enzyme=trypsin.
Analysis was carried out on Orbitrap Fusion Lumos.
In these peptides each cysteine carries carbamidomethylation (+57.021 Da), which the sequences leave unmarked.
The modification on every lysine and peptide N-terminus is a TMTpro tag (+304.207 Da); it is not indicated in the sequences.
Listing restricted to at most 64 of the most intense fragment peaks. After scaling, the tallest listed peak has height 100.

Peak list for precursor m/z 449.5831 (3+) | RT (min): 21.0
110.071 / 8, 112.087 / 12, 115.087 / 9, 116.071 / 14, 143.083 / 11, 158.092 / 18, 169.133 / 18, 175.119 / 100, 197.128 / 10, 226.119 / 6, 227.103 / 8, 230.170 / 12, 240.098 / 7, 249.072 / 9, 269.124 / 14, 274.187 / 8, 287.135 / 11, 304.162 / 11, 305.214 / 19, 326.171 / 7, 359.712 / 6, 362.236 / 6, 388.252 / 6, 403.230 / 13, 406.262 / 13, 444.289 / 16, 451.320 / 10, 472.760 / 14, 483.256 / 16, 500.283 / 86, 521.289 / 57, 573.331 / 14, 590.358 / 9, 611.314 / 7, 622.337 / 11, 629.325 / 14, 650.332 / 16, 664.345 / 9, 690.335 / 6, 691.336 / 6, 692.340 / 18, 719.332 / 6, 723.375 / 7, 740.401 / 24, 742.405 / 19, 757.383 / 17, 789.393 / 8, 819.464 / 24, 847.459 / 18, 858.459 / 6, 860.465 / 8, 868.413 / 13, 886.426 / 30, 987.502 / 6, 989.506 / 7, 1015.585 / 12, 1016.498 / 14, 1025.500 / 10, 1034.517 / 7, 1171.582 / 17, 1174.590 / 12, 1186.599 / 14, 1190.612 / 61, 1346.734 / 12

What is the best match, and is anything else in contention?
REQEPVER
Confidence: near certain, 99%

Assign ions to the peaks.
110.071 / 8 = n/a, 112.087 / 12 = immonium R-NH3, 115.087 / 9 = n/a, 116.071 / 14 = n/a, 143.083 / 11 = n/a, 158.092 / 18 = y1-NH3, 169.133 / 18 = n/a, 175.119 / 100 = y1, 197.128 / 10 = n/a, 226.119 / 6 = n/a, 227.103 / 8 = n/a, 230.170 / 12 = n/a, 240.098 / 7 = n/a, 249.072 / 9 = n/a, 269.124 / 14 = n/a, 274.187 / 8 = n/a, 287.135 / 11 = y2-NH3, 304.162 / 11 = y2, 305.214 / 19 = tag ion, 326.171 / 7 = internal EPV, 359.712 / 6 = b3++, 362.236 / 6 = n/a, 388.252 / 6 = n/a, 403.230 / 13 = y3, 406.262 / 13 = n/a, 444.289 / 16 = n/a, 451.320 / 10 = n/a, 472.760 / 14 = b5++, 483.256 / 16 = y4-NH3, 500.283 / 86 = y4, 521.289 / 57 = n/a, 573.331 / 14 = b2-NH3, 590.358 / 9 = b2, 611.314 / 7 = y5-H2O, 622.337 / 11 = n/a, 629.325 / 14 = y5, 650.332 / 16 = n/a, 664.345 / 9 = n/a, 690.335 / 6 = n/a, 691.336 / 6 = n/a, 692.340 / 18 = n/a, 719.332 / 6 = n/a, 723.375 / 7 = n/a, 740.401 / 24 = n/a, 742.405 / 19 = n/a, 757.383 / 17 = y6, 789.393 / 8 = n/a, 819.464 / 24 = a4, 847.459 / 18 = b4, 858.459 / 6 = n/a, 860.465 / 8 = n/a, 868.413 / 13 = y7-H2O, 886.426 / 30 = y7, 987.502 / 6 = n/a, 989.506 / 7 = n/a, 1015.585 / 12 = n/a, 1016.498 / 14 = n/a, 1025.500 / 10 = n/a, 1034.517 / 7 = n/a, 1171.582 / 17 = n/a, 1174.590 / 12 = n/a, 1186.599 / 14 = n/a, 1190.612 / 61 = n/a, 1346.734 / 12 = precursor

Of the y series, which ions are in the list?
y1, y2, y3, y4, y5, y6 and y7.

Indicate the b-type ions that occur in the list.
b2, b3, b4 and b5.